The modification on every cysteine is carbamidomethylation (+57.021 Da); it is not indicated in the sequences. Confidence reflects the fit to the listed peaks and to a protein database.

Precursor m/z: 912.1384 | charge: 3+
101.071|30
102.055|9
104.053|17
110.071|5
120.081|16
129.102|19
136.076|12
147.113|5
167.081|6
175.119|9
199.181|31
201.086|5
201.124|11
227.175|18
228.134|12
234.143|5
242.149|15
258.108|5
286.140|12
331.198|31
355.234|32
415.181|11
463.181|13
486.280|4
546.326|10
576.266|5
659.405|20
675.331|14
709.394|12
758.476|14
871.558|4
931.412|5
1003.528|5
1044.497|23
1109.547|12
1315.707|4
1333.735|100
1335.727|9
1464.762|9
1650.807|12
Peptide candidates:
* ILQMAEGIDIGEMPSYDLVLSKPSK (secure, 99%)
Modifications: none | Mass error: -1.3 ppm | Bond coverage: 11 of 24 | Protein: NF-kappa-B-repressing factor (NKRF, O15226) | Protein positions: 4-28
Labelled peaks: imm Q 101.071 | imm E 102.055 | imm M 104.053 | y1-H2O 129.102 | imm Y 136.076 | y1 147.113 | a2 199.181 | int AE 201.086 | int LS 201.124 | b2 227.175 | y2 234.143 | int LQ 242.149 | int AEG 258.108 | int GID 286.140 | y3 331.198 | b3 355.234 | int EGID 415.181 | int PSYD 463.181 | y5 546.326 | int PSYDL 576.266 | y6 659.405 | int PSYDLV 675.331 | y7 758.476 | y8 871.558 | y12 1333.735 | y13 1464.762

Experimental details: The sample was obtained from Homo sapiens. Experimental condition: strain: MCF7; material: whole cell lysate; extract: affinity pull-down on immobilised UNC0965 (biotinylated UNC0638). Proteins were proteolysed with trypsin. The experiment used Q Exactive as its mass spectrometer. Note that fragments of known charge are reported as if singly charged.